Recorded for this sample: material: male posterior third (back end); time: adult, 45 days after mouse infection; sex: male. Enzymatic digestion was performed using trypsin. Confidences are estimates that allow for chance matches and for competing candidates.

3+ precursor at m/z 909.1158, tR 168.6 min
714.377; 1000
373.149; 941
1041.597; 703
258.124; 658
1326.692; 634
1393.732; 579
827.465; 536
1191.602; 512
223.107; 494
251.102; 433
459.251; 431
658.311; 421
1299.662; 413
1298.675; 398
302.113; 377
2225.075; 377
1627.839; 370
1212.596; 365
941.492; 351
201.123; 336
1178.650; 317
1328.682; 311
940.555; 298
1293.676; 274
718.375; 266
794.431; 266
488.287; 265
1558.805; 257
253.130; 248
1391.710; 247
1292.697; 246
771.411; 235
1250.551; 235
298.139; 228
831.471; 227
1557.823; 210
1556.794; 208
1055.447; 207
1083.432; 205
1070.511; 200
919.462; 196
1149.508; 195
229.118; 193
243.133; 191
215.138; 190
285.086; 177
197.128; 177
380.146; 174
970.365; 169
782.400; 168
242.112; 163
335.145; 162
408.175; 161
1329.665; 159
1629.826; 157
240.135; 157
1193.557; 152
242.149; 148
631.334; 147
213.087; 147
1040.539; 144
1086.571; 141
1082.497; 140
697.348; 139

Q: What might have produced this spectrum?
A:
- AWDISYNTFAYTNHTILPEALER (firm, 99%)

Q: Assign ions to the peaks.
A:
488.287	y4
714.377	y6
827.465	y7
940.555	y8
1041.597	y9
1178.650	y10
1292.697	y11
1393.732	y12
1556.794	y13
1627.839	y14
258.124	b2
373.149	b3
697.348	y6-NH3
298.139	internal PEA

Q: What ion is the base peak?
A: The annotation at m/z 714.377 is y6, which stands for the last 6 residues (PEALER), charge 1+.

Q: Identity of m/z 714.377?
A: m/z 714.377, ion y6, the last 6 residues (PEALER), charge 1+.